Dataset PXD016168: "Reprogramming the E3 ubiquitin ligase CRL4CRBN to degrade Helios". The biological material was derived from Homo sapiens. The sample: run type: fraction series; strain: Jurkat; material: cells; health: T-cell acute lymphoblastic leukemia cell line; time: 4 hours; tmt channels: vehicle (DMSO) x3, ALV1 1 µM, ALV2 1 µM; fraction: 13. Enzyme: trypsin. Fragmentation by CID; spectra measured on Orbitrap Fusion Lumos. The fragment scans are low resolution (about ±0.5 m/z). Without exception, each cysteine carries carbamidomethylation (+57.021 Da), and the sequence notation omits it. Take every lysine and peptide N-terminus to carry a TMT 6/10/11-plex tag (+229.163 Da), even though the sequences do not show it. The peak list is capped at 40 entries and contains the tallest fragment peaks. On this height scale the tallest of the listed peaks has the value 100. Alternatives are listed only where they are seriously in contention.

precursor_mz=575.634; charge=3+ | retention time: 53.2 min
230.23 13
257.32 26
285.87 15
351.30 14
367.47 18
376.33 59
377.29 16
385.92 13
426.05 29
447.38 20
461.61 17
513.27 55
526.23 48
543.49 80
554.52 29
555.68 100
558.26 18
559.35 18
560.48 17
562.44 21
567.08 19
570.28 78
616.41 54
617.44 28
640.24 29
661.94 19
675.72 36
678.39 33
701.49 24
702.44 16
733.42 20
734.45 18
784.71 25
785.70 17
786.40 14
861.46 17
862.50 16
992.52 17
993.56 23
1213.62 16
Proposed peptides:
1) AATVECMYGHK	99%
Molecular formula: C69[13C]8H123N17[15N]2O21S2 | Monoisotopic mass: 1723.8791 Da | Matched intensity: 34% | Cleavages seen: 6 of 10 | Measured neutral mass: 1723.880 Da
Ion assignments: {"y1": 376.33, "y2": 513.27, "y2++": 257.32, "y3": 570.28, "y3++": 285.87, "y4": 733.42, "y4++": 367.47, "b5": 701.49, "b5++": 351.30, "b6": 861.46, "b7": 992.52, "b10++": 675.72, "y1 M+1": 377.29}